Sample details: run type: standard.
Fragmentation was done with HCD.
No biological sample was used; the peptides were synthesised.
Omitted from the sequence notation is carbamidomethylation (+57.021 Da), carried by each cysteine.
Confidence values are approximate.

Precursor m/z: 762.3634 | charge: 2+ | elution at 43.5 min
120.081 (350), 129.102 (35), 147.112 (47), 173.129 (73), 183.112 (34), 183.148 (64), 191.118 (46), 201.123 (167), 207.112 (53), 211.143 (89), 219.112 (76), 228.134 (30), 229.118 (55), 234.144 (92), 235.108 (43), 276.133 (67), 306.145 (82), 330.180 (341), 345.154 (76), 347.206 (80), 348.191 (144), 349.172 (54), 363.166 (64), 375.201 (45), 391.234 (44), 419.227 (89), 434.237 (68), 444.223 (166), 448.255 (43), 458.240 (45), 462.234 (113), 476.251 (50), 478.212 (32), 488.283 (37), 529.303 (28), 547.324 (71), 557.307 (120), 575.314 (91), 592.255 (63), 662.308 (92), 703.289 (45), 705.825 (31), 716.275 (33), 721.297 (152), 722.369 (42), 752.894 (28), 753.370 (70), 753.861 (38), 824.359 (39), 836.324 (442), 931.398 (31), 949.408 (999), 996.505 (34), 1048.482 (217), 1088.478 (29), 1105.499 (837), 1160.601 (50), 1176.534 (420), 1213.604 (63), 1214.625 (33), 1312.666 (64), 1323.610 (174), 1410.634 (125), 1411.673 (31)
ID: ISFAGVLDENEDSK (prob. 0.99)
Monoisotopic mass: 1522.7151 Da | Mass error: -1.9 ppm | Observed mass: 1522.712 Da | Residues whose order the peaks leave open: none
Peak labels:
120.081 → imm F
129.102 → y1-H2O+
147.112 → y1+
173.129 → a2+
183.112 → b2-H2O+
191.118 → internal FA-CO
201.123 → b2+
207.112 → internal SF-CO
219.112 → internal FA
228.134 → internal AGV
229.118 → internal LD
234.144 → y2+
235.108 → internal SF
276.133 → internal FAG
306.145 → internal SFA
330.180 → b3-H2O+
348.191 → b3+
349.172 → y3+
363.166 → internal SFAG
375.201 → internal FAGV
391.234 → a4+
419.227 → b4+
448.255 → a5+
458.240 → b5-H2O+
476.251 → b5+
478.212 → y4+
547.324 → a6+
557.307 → b6-H2O+
575.314 → b6+
592.255 → y5+
662.308 → y12++
703.289 → y6-H2O+
705.825 → y13++
721.297 → y6+
836.324 → y7+
931.398 → y8-H2O+
949.408 → y8+
1048.482 → y9+
1088.478 → y10-NH3+
1105.499 → y10+
1176.534 → y11+
1323.610 → y12+
1410.634 → y13+